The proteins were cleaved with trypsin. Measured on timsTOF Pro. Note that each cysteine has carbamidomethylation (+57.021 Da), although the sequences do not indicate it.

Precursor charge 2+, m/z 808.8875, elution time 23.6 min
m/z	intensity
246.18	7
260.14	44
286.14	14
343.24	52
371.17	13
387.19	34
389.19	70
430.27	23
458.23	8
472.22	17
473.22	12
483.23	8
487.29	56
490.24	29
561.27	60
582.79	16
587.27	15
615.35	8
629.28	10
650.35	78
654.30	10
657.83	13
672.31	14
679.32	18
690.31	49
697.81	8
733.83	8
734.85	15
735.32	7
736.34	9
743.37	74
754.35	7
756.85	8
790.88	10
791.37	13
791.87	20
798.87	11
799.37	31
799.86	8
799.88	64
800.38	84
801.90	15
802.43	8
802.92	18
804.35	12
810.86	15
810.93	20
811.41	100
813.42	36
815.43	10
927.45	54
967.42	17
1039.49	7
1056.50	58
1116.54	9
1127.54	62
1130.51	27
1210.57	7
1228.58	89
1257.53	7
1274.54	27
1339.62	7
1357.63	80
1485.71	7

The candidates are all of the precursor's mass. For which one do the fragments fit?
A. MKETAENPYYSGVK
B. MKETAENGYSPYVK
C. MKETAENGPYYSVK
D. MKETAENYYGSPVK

Option D. b and y ions matched to peaks: 16 for A, 16 for B, 16 for C and 22 for D.

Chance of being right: 99%
Ion assignments:
mz,ion
246.18,y2
260.14,b2
343.24,y3
371.17,b3-18
389.19,b3
430.27,y4
472.22,b4-18
487.29,y5
490.24,b4
561.27,b5
650.35,y6
672.31,b6-18
679.32,y12^2
690.31,b6
734.85,y13-17^2
743.37,y13^2
799.88,prec-18^2
800.38,prec-17^2
804.35,b7
813.42,y7
927.45,y8
967.42,b8
1056.50,y9
1127.54,y10
1210.57,y11-18
1228.58,y11
1274.54,b11
1339.62,y12-18
1357.63,y12
1485.71,y13